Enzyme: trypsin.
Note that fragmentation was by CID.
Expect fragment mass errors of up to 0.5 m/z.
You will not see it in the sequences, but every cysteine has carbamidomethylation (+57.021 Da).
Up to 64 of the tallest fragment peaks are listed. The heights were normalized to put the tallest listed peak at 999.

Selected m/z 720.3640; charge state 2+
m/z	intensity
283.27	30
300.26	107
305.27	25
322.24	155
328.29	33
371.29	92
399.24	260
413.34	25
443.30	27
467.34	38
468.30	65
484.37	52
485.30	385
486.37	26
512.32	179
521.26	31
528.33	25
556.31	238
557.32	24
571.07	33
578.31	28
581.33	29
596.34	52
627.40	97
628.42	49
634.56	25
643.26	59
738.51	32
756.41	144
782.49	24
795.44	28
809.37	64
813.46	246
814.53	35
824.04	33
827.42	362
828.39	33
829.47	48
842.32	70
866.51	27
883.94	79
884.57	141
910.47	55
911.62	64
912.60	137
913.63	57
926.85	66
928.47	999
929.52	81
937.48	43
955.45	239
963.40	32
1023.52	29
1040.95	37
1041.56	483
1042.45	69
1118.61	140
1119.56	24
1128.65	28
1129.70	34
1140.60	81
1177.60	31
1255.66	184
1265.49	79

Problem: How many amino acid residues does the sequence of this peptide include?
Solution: 13 residues.

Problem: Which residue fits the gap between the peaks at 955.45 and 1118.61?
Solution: The gap is 163.16, which matches tyrosine (Y), residue mass 163.06.

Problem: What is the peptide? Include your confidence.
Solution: AIDVLDEAGAYFR
Estimated confidence: secure

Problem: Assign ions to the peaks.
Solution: y(2) 322.24, y(3) 485.30, y(4) 556.31, y(7) 813.46, y(8) 928.47, y(9) 1041.56, y(9)++ 521.26, y(10) 1140.60, y(11) 1255.66, b(3) 300.26, b(4) 399.24, b(5) 512.32, b(6) 627.40, b(7) 756.41, b(8) 827.42, b(9) 884.57, b(10) 955.45, b(11) 1118.61, y(2)-NH3 305.27, y(3)-H2O 467.34, y(3)-NH3 468.30, y(5)-NH3 596.34, y(7)-H2O 795.44, y(8)-H2O 910.47, y(9)-H2O 1023.52, b(7)-H2O 738.51, b(8)-H2O 809.37, b(9)-H2O 866.51, b(10)-H2O 937.48, a(4) 371.29, a(5) 484.37, y(3) iso1 486.37, y(4) iso1 557.32, y(7) iso1 814.53, b(8) iso1 828.39, y(8) iso1 929.52, y(9) iso1 1042.45, b(11) iso1 1119.56